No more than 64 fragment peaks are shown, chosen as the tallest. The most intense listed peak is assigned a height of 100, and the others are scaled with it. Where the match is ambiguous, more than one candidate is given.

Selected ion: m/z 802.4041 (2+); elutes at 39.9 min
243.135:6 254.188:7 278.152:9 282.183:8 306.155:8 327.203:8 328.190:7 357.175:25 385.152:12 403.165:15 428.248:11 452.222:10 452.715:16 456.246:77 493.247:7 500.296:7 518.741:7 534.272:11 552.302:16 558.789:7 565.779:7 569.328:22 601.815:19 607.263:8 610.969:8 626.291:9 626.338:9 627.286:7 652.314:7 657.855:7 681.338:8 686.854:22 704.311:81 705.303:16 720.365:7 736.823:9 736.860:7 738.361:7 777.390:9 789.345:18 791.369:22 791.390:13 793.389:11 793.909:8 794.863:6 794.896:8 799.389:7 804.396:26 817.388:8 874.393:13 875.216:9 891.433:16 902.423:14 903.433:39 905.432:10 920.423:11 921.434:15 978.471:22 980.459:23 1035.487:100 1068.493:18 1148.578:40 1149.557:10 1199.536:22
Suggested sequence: IENVIGSNGSVEVMR (very high)
Formula: C66H114N20O24S; Calculated mass: 1602.8036 Da; Precursor error: -6.2 ppm; Intensity explained: 42%; Residues the ladder does not order: I1-E2, S10-V11, E12-V13, M14-R15
Fragment ions: b2 (243.135), y2 (306.155), int(NVI) (327.203), b3 (357.175), a4 (428.248), b4 (456.246), y4 (534.272), b5-17 (552.302), y11-18^2 (565.779), b5 (569.328), y13^2 (681.338), y6 (720.365), y14-18^2 (736.860), y7 (777.390), precursor-18^2 (793.389), precursor-17^2 (793.909), y8-17 (874.393), y8 (891.433), y9 (978.471), y10 (1035.487), y11 (1148.578)

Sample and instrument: Species sampled: Candidatus Lokiarchaeum ossiferum. Recorded for this sample: material: formaldehyde-crosslinked cell lysate; treatment: anti-Lokiactin antibody pull-down; extract: immunoprecipitation, on-bead digest. Cleaved with trypsin. Instrument used: timsTOF HT.